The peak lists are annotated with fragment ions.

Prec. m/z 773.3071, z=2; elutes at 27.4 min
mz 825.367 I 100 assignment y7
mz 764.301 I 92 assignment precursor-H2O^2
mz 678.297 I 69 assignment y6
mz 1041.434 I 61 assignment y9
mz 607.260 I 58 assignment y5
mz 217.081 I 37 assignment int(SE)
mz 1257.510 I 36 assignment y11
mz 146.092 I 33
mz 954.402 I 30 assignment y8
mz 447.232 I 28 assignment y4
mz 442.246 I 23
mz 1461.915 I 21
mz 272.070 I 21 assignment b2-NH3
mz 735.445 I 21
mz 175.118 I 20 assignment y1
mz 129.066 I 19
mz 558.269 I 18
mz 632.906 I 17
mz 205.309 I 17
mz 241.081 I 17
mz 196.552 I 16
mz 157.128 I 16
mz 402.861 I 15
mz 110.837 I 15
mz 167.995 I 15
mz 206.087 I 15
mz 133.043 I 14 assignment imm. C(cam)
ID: QC[+57.0215]SESEFAC[+57.0215]TNGR, secure
Calculated mass: 1544.5984 Da
Backbone bonds with an ion: 8 of 12
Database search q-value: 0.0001
From protein: LDL receptor related protein 1 (LRP1, A0A671UYE3)
Measured neutral mass: 1544.600 Da
Order taken from the database: Q1-C2, S3-E4, T10-G12

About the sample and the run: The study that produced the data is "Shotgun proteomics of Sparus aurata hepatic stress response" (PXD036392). Organism: Sparus aurata. Liver proteins extracted in urea/thiourea/CHAPS, cleaned up, SP3 digestion with Trypsin/LysC; 500 ng peptides on nanoLC (50 cm C18 EASY-Spray) coupled to Q Exactive, positive-mode DDA top-10 HCD, label-free. Sample details: material: liver; trial: net handling; time: 45 days. The proteins were cleaved with trypsin. The mass spectrometer used for acquisition was Q Exactive.